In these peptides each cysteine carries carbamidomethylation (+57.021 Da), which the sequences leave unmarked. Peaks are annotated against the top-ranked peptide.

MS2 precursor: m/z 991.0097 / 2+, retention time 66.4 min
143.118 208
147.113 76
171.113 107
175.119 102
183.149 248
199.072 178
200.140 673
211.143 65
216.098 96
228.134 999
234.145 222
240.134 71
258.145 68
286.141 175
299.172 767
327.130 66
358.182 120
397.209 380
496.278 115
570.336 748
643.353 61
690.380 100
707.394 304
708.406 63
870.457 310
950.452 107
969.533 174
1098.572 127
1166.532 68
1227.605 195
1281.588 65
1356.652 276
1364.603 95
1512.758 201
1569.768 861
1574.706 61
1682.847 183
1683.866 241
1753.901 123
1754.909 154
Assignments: 143.118 -> IG-CO internal | 171.113 -> IG internal | 175.119 -> y1 | 200.140 -> a2 | 228.134 -> b2 | 286.141 -> GVQ[+0.9840] internal | 299.172 -> b3 | 570.336 -> y5 | 707.394 -> y6 | 870.457 -> y7 | 969.533 -> y8 | 1098.572 -> y9 | 1227.605 -> y10 | 1356.652 -> y11 | 1512.758 -> y13 | 1569.768 -> y14 | 1682.847 -> y15 | 1753.901 -> y16 | 1754.909 -> y16+i
Putative IDs:
1) NIAIGGVQ[+0.9840]EEVYHPNALR	99%
Mods: deamidation on Q8; Elemental formula: C87H137N25O28; Matched intensity: 72%; Protein: Aquaporin TIP1-2 (TIP1-2, Q41963); Protein's organism: Arabidopsis thaliana; Order not shown by the fragments: N1-I2, G6-V7, P14-L17

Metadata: The material is from Arabidopsis thaliana. Digestion was done with trypsin. Instrument | Q Exactive.